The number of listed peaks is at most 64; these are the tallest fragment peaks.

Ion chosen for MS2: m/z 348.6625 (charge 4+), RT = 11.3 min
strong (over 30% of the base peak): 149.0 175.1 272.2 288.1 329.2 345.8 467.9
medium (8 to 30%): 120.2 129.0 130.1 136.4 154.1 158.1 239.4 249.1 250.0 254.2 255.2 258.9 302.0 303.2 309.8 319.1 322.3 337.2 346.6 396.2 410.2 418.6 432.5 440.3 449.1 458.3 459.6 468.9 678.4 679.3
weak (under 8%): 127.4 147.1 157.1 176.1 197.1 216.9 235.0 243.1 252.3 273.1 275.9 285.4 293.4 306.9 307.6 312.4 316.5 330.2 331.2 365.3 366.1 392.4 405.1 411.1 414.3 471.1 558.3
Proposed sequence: RRFDDEDEGPR, 99%
PTMs: none | Formula: C56H86N20O22 | Mass error: -1.2 ppm | Share of listed intensity explained: 51% | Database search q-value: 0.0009 | Source protein: Uncharacterized protein (KEC54_11405, A0AAX3WN23) | Residues: 68-78 | Precursor neutral mass: 1390.621 Da | Order not fixed by the main ion series: R1-D4
Matched peaks: 175.1 y1+ | 272.2 y2+ | 329.2 y3+ | 458.3 y4+ | 288.1 b4++ | 345.8 b5++ | 410.2 b6++ | 467.9 b7++ | 158.1 y1-NH3+ | 254.2 y2-H2O+ | 440.3 y4-H2O+ | 558.3 b4-NH3+ | 129.0 a1+ | 120.2 F immonium

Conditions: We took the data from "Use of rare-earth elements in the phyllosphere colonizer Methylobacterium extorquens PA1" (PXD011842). This sample is of Methylorubrum extorquens PA1 origin. Sample details: strain: PA1; material: bacterial cells; setting: in planta (Arabidopsis thaliana phyllosphere). Digested with trypsin. How were the spectra acquired? On Orbitrap Fusion, using HCD. Low-resolution MS/MS; allow 0.5 m/z on fragment masses.